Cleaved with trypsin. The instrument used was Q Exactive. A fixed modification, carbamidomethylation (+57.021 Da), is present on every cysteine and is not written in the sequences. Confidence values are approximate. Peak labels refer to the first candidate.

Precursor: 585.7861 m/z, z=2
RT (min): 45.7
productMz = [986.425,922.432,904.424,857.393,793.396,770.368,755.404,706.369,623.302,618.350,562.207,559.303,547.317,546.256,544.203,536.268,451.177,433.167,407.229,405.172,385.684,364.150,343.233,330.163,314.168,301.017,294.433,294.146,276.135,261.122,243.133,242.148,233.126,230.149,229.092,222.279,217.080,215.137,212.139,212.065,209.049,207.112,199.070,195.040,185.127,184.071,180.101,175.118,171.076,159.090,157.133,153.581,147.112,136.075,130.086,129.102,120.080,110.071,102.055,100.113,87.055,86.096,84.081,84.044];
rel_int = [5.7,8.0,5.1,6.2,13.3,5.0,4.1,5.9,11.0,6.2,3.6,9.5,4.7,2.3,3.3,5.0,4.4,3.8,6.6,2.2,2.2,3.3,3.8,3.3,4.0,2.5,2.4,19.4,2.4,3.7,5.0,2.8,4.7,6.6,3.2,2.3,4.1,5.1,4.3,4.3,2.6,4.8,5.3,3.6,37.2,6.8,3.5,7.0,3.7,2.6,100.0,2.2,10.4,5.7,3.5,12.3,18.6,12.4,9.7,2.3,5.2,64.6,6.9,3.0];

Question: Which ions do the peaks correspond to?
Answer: 147.112 -> y1 +K, 294.146 -> y2 +M(ox), 407.229 -> y3 +I, 536.268 -> y4 +E, 623.302 -> y5 +S, 770.368 -> y6 +F, 385.684 -> y6²⁺, 857.393 -> y7 +S, 185.127 -> b2 +AL, 314.168 -> b3 +E, 129.102 -> y1-H2O, 130.086 -> y1-NH3, 230.149 -> y2-CH4SO, 276.135 -> y2-H2O, 343.233 -> y3-CH4SO, 559.303 -> y5-CH4SO, 706.369 -> y6-CH4SO, 157.133 -> a2, 199.070 -> int. ES-H2O, 215.137 -> int. LE-CO, 217.080 -> int. ES, 243.133 -> int. LE, 261.122 -> int. IM(ox), 330.163 -> int. LES, 364.150 -> int. ESF, 451.177 -> int. ESFS, 84.044 -> imm. E-H2O, 84.081 -> imm. K-NH3, 86.096 -> imm. L/I, 102.055 -> imm. E, 120.080 -> imm. F

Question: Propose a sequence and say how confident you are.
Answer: ALESFSEIM(ox)K (prob. 99%)

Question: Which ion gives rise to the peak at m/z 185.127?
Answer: m/z: 185.127 | Ion: b2 | Description: the first 2 residues (AL), charge 1+

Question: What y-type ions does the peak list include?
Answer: y1, y2, y3, y4, y5, y6 and y7.

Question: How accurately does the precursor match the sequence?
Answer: We calculate m/z 585.7892, so the error is -5.3 ppm.

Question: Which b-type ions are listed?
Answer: b2 and b3.